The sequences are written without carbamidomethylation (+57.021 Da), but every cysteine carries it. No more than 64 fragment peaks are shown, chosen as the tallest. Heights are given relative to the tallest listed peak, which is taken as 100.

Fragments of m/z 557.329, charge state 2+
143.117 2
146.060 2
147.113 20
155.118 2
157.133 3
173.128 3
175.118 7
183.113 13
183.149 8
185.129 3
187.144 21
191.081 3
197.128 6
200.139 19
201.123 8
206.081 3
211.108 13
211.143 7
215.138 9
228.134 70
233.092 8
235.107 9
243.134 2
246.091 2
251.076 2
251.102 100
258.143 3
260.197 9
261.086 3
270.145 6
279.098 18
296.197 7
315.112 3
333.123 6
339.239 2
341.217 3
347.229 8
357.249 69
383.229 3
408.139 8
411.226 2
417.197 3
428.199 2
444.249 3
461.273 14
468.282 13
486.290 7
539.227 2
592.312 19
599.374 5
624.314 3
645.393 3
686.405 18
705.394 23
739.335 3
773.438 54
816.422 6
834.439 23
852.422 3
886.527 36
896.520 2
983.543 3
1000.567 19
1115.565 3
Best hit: INISSIEPLK
ID confidence: 0.99
Alternative assignments: nothing close
PTMs: none | Elemental formula: C50H88N12O16 | Share of listed intensity explained: 54% | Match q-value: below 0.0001 | From protein: AsmA-like C-terminal domain-containing protein (Bd2199, Q6ML23) | Protein's organism: Bdellovibrio bacteriovorus
Annotated peaks:
228.13	b(2)+
357.25	y(3)+
773.44	y(7)+
886.53	y(8)+
147.11	y(1)+
200.14	a(2)+
1000.57	y(9)+
686.41	y(6)+
183.11	int IS-H2O
211.11	b(2)-NH3+
468.28	y(4)-H2O+
215.14	int IE-CO
260.20	y(2)+
183.15	int PL-CO
201.12	int IS
486.29	y(4)+
211.14	int PL
599.37	y(5)+
173.13	int IS-CO
983.54	y(9)-NH3+
417.20	int SSIE
341.22	b(3)+
243.13	int IE
411.23	b(4)-NH3+
339.24	y(3)-H2O+

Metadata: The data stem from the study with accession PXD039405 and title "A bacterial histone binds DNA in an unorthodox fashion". Conditions of this sample: organism: Bdellovibrio bacteriovorus; material: cells; extract: whole cell extract; method: Q Exactive, HCD, 120 min gradient. The proteins underwent trypsin digestion. Peptide fragmentation: HCD.